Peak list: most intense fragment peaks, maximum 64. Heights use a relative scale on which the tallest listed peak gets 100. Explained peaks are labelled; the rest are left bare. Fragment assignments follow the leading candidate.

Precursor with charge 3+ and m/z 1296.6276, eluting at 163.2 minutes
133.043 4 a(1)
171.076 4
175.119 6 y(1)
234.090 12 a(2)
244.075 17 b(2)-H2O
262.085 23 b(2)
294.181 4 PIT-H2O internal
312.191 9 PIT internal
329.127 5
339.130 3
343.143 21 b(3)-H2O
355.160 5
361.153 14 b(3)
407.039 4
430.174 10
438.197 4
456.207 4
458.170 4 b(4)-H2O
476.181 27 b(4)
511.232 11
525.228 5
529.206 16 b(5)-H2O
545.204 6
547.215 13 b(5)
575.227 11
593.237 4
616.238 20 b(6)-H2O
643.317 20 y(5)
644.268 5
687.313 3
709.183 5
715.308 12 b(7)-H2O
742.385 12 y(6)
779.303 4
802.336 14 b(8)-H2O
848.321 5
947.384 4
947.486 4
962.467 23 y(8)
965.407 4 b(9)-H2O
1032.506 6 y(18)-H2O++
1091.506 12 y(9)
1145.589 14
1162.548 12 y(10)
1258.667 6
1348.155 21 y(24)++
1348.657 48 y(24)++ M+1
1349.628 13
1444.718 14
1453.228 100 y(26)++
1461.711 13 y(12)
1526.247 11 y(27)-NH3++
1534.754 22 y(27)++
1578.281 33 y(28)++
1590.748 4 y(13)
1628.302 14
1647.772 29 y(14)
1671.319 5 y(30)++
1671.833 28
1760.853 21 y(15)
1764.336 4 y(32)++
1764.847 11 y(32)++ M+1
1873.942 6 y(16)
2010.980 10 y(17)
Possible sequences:
- C[+57.0215]TVDASVSYPITPQSEAAHLIGELWAEGYVGTYFR | confident
Modifications: carbamidomethylation on C1
Precursor error: +2.5 ppm
Measured neutral mass: 3886.861 Da
Residues the ladder does not order: C1-T2, S6-V7, P10-I11, T12-A18, L24-W25, G28-Y29, G31-F34

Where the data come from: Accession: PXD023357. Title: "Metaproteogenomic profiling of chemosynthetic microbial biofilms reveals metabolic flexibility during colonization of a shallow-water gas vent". Peptides were produced with trypsin as the protease.